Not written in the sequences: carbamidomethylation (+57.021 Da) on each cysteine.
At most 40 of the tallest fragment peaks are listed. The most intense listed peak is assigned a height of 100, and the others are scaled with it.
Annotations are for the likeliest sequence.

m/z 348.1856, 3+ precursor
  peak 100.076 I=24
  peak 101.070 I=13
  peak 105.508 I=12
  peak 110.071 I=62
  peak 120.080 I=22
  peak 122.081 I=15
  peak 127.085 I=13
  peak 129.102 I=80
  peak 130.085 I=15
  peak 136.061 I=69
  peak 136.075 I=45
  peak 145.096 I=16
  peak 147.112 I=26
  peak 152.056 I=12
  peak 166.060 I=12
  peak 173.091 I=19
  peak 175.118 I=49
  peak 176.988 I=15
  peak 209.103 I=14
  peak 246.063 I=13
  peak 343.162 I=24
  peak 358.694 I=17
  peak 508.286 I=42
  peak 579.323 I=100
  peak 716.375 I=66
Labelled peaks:
110.071 → imm(H)
136.075 → imm(Y)
145.096 → a2
173.091 → b2
175.118 → y1
209.103 → int HA
358.694 → y6 2+
508.286 → y4
579.323 → y5
716.375 → y6
Sequence: ATGPHAYLGR
Posterior probability: 0.99
Mods: none
Monoisotopic mass: 1041.5356 Da
Precursor error: -0.6 ppm
Backbone bonds with an ion: 5 of 9
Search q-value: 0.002
From protein: Na(+)-translocating NADH-quinone reductase subunit A (nqrA, Q9KPS1)
Organism: Vibrio cholerae
Neutral mass: 1041.535 Da

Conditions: Sample source (organism): Vibrio cholerae O1 biovar El Tor str. N16961. Anti-FLAG co-immunoprecipitation from mid-log LB cultures; SP3 cleanup, reduction, alkylation, trypsin digestion; nanoLC on Acclaim PepMap C18 (50 cm) coupled to Q Exactive Plus; Proteome Discoverer SequestHT search. Sample conditions: material: cell lysate immunoprecipitate; genotype: wild type with SPA-tagged vcdP over-expression plasmid; treatment: anti-FLAG pull-down; medium: LB; time: mid-log phase. Cleavage enzyme: trypsin. The measurements used Q Exactive Plus as the mass spectrometer and HCD for fragmentation.